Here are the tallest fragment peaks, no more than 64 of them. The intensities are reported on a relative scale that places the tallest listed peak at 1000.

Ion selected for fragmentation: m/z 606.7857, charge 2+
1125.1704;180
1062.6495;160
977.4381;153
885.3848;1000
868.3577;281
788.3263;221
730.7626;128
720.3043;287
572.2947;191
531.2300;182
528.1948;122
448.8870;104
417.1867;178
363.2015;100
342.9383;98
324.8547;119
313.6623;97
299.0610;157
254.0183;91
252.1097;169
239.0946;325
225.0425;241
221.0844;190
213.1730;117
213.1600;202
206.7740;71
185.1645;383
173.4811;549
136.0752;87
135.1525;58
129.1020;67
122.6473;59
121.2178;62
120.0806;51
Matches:
1) VLDPEQNHNF, 0.99
Calculated monoisotopic mass: 1211.5571 Da; Backbone bonds with an ion: 5 of 9
Marked peaks: 120.0806 is immonium F, 185.1645 is a2, 213.1600 is b2, 417.1867 is y3, 531.2300 is y4, 720.3043 is internal PEQNHN, 788.3263 is y6, 868.3577 is y7-NH3, 885.3848 is y7

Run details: The biological material was derived from Homo sapiens. Recorded for this sample: run type: fraction series; strain: SK-N-MC expressing HLA-A*02:01; material: cells; health: Ewing sarcoma; treatment: untreated; extract: HLA class I peptides (bb7.2 immunoprecipitation); fraction: 4. Peptides analyzed as is, no protease digest. Spectrometer: Orbitrap Fusion.